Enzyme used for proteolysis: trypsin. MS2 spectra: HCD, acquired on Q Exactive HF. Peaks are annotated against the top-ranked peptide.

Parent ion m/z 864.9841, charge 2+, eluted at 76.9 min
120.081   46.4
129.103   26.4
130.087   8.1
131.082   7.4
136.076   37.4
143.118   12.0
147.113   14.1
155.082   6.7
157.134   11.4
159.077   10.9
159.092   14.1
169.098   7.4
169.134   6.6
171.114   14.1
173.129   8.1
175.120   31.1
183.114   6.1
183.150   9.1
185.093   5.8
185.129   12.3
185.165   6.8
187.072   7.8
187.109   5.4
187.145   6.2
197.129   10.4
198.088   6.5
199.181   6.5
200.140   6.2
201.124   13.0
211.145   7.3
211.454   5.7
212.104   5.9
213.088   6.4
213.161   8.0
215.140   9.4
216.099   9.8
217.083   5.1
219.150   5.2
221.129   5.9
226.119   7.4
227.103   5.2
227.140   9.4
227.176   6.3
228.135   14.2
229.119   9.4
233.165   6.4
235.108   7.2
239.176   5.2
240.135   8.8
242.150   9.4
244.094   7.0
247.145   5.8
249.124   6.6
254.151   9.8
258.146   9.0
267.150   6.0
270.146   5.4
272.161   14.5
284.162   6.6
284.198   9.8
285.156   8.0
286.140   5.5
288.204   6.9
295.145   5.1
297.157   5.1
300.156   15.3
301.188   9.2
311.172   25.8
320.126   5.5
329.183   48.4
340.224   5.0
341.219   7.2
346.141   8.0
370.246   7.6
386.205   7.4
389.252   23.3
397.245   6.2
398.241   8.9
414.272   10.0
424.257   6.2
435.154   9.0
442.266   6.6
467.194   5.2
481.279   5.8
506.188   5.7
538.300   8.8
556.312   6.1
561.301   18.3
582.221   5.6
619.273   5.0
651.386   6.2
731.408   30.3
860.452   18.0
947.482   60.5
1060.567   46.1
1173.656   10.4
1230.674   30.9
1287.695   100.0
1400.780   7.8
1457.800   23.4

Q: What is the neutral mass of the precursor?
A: It is 1727.954 Da, since (m/z − 1.00728) × 2 gives that value.

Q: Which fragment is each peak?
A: 175.120 [y1 +R]; 288.204 [y2 +L]; 389.252 [y3 +T]; 561.301 [y5 +GD]; 731.408 [y7 +GI]; 860.452 [y8 +E]; 947.482 [y9 +S]; 1060.567 [y10 +L]; 1173.656 [y11 +L]; 1230.674 [y12 +G]; 1287.695 [y13 +G]; 1400.780 [y14 +I]; 1457.800 [y15 +G]; 159.077 [b2 +SA]; 272.161 [b3 +I]; 329.183 [b4 +G]; 442.266 [b5 +I]; 556.312 [b7 +GG]; 254.151 [b3-18]; 311.172 [b4-18]; 424.257 [b5-18]; 481.279 [b6-18]; 538.300 [b7-18]; 651.386 [b8-18]; 131.082 [a2]; 301.188 [a4]; 414.272 [a5]; 143.118 [int. IG-28]; 157.134 [int. AI-28]; 171.114 [int. IG]; 173.129 [int. LS-28]; 183.114 [int. LS-18]; 185.129 [int. AI]; 187.072 [int. EG]; 187.145 [int. TL-28]; 197.129 [int. TL-18]; 199.181 [int. LL-28]; 201.124 [int. LS]; 215.140 [int. TL]; 217.083 [int. SE]; 227.176 [int. LL]; 228.135 [int. GIG]; 242.150 [int. AIG]; 284.198 [int. IGI]; 285.156 [int. GIGG]; 286.140 [int. IGD]; 300.156 [int. EGI]; 341.219 [int. IGIG]

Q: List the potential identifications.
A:
  SAIGIGGLLSEGIGDTLR [0.99]

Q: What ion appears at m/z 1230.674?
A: m/z 1230.674 corresponds to y12, i.e. the last 12 residues (GLLSEGIGDTLR), charge 1+.